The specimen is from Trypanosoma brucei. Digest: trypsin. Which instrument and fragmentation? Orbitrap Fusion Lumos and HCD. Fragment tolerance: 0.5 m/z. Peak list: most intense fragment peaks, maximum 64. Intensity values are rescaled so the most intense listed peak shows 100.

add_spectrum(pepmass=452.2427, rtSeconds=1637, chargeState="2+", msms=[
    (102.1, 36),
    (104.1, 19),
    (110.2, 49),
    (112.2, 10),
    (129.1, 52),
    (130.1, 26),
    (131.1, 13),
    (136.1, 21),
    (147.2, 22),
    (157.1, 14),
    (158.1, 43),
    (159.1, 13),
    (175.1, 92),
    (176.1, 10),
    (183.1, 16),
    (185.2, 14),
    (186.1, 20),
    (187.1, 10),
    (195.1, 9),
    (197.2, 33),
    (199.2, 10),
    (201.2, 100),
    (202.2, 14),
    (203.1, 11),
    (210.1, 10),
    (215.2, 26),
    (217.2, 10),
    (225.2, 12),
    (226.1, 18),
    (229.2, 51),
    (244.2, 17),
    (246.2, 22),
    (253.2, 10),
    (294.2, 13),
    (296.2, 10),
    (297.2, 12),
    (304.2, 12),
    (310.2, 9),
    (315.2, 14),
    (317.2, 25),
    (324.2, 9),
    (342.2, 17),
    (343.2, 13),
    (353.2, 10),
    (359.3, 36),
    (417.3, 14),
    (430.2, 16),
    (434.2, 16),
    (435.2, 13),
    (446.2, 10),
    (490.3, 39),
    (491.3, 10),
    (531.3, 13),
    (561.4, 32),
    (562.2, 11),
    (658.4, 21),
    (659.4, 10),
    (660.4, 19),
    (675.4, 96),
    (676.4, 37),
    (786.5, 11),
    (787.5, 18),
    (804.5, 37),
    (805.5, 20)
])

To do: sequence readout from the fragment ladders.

The precursor at m/z 452.2427, charge 2+, has a neutral mass of 902.471 Da.

y ladder from the C-terminus, baseline water + proton = 19.018:
y1 175.1: +156.1 = R
y2 246.2: +71.1 = A
y3 359.3: +113.1 = L/I
y4 490.3: +131.0 = M
y5 561.4: +71.1 = A
y6 675.4: +114.0 = N
y7 804.5: +129.1 = E
Taking the last y ion from MH+ leaves 99.0 = V

b fragments, read from the N-terminus, starting with one proton (1.007):
b2 229.2: +228.2 = a gap that could be D + L/I, or E + V, or M + P, or N + N
b3 343.2: +114.0 = N
b ion 658.4: +315.2 = a gap that could be E + W
Last b ion to whole peptide (MH+, less water): 227.1 = a gap that could be A + R, or K/Q + V, or L/I + N

The match is VENAMIAR (calculated mass 902.464 Da). Telling L from I takes more than these masses.

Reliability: very high, 99%
Fragment annotation: 175.1 (y(1)), 246.2 (y(2)), 359.3 (y(3)), 490.3 (y(4)), 561.4 (y(5)), 675.4 (y(6)), 804.5 (y(7)), 229.2 (b(2)), 343.2 (b(3)), 658.4 (b(6)), 157.1 (y(1)-H2O), 158.1 (y(1)-NH3), 342.2 (y(3)-NH3), 786.5 (y(7)-H2O), 787.5 (y(7)-NH3), 201.2 (a(2)), 315.2 (a(3)), 104.1 (immonium M), 491.3 (y(4)+i), 562.2 (y(5)+i), 659.4 (b(6)+i), 676.4 (y(6)+i), 805.5 (y(7)+i)